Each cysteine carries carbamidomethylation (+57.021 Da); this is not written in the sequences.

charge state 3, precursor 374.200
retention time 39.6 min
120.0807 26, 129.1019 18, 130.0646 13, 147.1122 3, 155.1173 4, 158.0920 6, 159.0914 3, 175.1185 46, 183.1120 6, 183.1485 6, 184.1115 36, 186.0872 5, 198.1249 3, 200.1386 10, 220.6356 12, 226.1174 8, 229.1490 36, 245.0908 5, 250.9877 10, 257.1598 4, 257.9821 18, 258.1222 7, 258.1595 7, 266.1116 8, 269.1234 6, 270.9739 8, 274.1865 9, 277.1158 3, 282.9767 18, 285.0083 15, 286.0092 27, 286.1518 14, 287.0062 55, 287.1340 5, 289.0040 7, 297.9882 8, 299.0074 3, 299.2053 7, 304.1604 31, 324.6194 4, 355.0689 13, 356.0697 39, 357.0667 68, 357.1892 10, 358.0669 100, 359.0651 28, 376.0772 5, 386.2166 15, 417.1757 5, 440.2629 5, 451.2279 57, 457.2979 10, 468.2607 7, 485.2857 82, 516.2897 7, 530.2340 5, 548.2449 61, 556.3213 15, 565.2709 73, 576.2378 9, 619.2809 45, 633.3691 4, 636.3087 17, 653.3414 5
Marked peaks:
* 175.1185 = y1 +R
* 304.1604 = y2 +E
* 451.2279 = y3 +F
* 226.1174 = y3^2
* 565.2709 = y4 +N
* 636.3087 = y5 +A
* 200.1386 = b2 +KA
* 386.2166 = b3 +W
* 485.2857 = b4 +V
* 556.3213 = b5 +A
* 158.0920 = y1-NH3
* 286.1518 = y2-H2O
* 287.1340 = y2-NH3
* 548.2449 = y4-NH3
* 619.2809 = y5-NH3
* 183.1120 = b2-NH3
* 468.2607 = b4-NH3
* 653.3414 = b6-NH3
* 186.0872 = internal-AN
* 258.1222 = internal-AW
* 277.1158 = internal-FE
* 357.1892 = internal-AWV
* 120.0807 = F immonium
* 159.0914 = W immonium
Putative peptide: KAWVANFER (0.99)
Modified residues: none; Formula: C52H77N15O13; Matched intensity: 46%; Source protein: Cryptochrome-1 (CRY1, Q16526); Organism: Homo sapiens; Precursor neutral mass: 1119.578 Da; Residues the ladder does not order: K1-A2

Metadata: The biological material was derived from Homo sapiens. Digestion: trypsin. Fragmentation method: HCD.